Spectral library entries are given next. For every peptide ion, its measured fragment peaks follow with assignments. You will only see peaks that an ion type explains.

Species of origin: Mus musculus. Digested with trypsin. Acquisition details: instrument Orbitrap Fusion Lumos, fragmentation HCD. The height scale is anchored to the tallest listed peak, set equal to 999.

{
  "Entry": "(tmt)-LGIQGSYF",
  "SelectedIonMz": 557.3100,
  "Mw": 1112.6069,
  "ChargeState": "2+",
  "mz": [120.081, 136.076, 166.086, 230.170, 315.259, 343.254, 400.275, 485.365, 513.361, 641.420, 698.439, 767.459, 785.472],
  "intensity": [197, 232, 171, 999, 377, 880, 189, 120, 322, 122, 133, 136, 111],
  "annotation": ["immonium F", "immonium Y", "y1", "intact tag", "a1", "b1", "b2", "a3", "b3", "b4", "b5", "b6-H2O", "b6"]
}
Estimated probability: 99%

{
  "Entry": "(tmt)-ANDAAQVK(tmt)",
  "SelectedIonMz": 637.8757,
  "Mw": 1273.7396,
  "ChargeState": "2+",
  "mz": [230.170, 301.207, 376.276, 475.342, 530.276, 601.316, 629.362, 672.352, 745.476, 800.400, 974.545],
  "intensity": [999, 182, 404, 108, 401, 108, 97, 173, 144, 417, 106],
  "annotation": ["intact tag", "b1", "y1", "y2", "b3", "b4", "prec-NH3 2+", "b5", "y5", "b6", "y7"]
}
Estimated probability: 99%